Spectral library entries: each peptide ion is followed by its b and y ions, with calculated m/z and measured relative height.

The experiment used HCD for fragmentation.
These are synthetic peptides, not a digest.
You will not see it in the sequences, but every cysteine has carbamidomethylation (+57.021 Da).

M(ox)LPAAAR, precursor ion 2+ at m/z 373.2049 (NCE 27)
485.283(999) (y_5);
243.145(179) (y_5++);
175.119(138) (y_1);
261.127(91) (b_2);
388.230(55) (y_4);
598.367(21) (y_6);
317.193(18) (y_3)

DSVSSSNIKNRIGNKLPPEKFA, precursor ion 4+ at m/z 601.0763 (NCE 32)
688.366(999) (y_6);
700.724(727) (y_19+++);
344.687(410) (y_6++);
671.713(369) (y_18+++);
203.066(368) (b_2);
733.746(235) (y_20+++);
591.314(223) (y_5);
237.123(197) (y_2);
800.924(181) (b_15++);
642.702(98) (y_17+++);
365.218(89) (y_3);
857.466(82) (b_16++);
806.470(64) (y_14++);
495.284(62) (y_13+++);
742.423(53) (y_13++);
302.135(49) (b_3);
607.351(48) (y_11++);
550.809(47) (y_10++);
389.167(45) (b_4);
685.401(34) (y_12++);
604.331(33) (b_17+++);
722.394(33) (b_20+++);
296.160(31) (y_5++);
571.980(26) (b_16+++);
1007.066(25) (y_18++)

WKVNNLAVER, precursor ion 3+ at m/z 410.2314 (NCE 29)
474.267(999) (y_4);
403.230(503) (y_3);
175.119(248) (y_1);
642.336(143) (b_5);
304.162(141) (y_2);
587.351(52) (y_5);
528.293(39) (b_4);
815.437(36) (y_7);
414.250(31) (b_3);
315.182(29) (b_2);
202.119(28) (y_3++);
158.094(22) (b_2++);
521.804(19) (y_9++);
321.672(17) (b_5++);
914.505(8) (y_8);
378.214(5) (b_6++)

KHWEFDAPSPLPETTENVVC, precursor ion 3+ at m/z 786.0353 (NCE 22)
1089.529(999) (b_19++);
179.048(966) (y_1);
1039.995(965) (b_18++);
278.117(430) (y_2);
654.822(325) (b_11++);
990.460(272) (b_17++);
1048.462(138) (y_9);
549.754(92) (b_9++);
1098.500(55) (b_9);
1308.637(54) (b_11);
457.711(52) (b_7++);
933.439(51) (b_16++);
914.416(49) (b_7);
598.280(30) (b_10++);
843.378(29) (b_6);
1258.598(24) (y_11);
767.870(23) (b_13++);
506.238(23) (b_8++);
868.918(18) (b_15++);
703.349(17) (b_12++);
377.185(16) (y_3);
728.352(15) (b_5);
1442.683(13) (y_13);
818.394(12) (b_14++);
422.193(12) (b_6++);
822.366(9) (y_7);
266.161(8) (b_2);
452.240(7) (b_3)